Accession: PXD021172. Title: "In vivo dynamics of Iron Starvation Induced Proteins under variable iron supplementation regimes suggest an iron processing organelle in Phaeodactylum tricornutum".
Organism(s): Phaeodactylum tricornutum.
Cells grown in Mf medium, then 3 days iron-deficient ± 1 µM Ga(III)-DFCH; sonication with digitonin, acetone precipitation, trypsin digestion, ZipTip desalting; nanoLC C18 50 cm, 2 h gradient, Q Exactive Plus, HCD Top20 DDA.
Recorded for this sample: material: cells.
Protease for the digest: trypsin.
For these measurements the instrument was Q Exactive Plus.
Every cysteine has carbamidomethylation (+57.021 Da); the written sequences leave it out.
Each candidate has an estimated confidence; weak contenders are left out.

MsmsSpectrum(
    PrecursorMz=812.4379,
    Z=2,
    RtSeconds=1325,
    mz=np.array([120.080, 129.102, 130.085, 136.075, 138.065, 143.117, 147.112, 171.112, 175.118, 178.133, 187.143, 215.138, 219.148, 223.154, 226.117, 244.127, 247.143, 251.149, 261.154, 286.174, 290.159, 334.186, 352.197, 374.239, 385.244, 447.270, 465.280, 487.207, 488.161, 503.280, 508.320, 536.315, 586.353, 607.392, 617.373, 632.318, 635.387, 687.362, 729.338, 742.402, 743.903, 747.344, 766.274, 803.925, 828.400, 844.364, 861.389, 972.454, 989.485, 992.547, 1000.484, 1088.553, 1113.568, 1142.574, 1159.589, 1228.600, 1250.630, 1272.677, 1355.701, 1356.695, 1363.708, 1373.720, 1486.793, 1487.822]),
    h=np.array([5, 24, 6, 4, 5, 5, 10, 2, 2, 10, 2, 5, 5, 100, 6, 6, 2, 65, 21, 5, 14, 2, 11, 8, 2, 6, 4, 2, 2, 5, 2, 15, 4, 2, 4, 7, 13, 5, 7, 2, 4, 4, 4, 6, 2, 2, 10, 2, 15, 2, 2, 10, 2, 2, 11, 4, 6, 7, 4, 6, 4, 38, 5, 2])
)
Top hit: HITLAVKNDEELNK (prob. 0.99)
Mods: none | Chemical formula: C70H118N20O24 | Precursor mass error: -0.9 ppm | Backbone bonds with an ion: 13 of 13 | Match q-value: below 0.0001 | Protein: Histone H2A (PTTT1_LOCUS54845, A0A8J9X9J9) | Position in protein: 84-97 | Taxon: Phaeodactylum tricornutum | Neutral mass: 1622.861 Da
Peak labels:
  129.10 y1-H2O
  130.09 y1-NH3
  143.12 int AV-CO
  147.11 y1
  171.11 int AV
  187.14 int IT-CO
  215.14 int IT
  223.15 a2
  244.13 y2-NH3
  251.15 b2
  261.15 y2
  286.17 int TLA
  334.19 b3-H2O
  352.20 b3
  374.24 y3
  385.24 int TLAV
  447.27 b4-H2O
  465.28 b4
  488.16 int NDEE
  503.28 y4
  508.32 a5
  536.32 b5
  607.39 a6
  617.37 b6-H2O
  632.32 y5
  635.39 b6
  687.36 y12²⁺
  729.34 y6-H2O
  743.90 y13²⁺
  747.34 y6
  803.93 precursor-NH3²⁺
  844.36 y7-NH3
  861.39 y7
  972.45 y8-NH3
  989.49 y8
  992.55 b9
  1088.55 y9
  1142.57 y10-NH3
  1159.59 y10
  1250.63 b11
  1272.68 y11
  1355.70 y12-H2O
  1356.70 y12-NH3
  1363.71 b12
  1373.72 y12
  1486.79 y13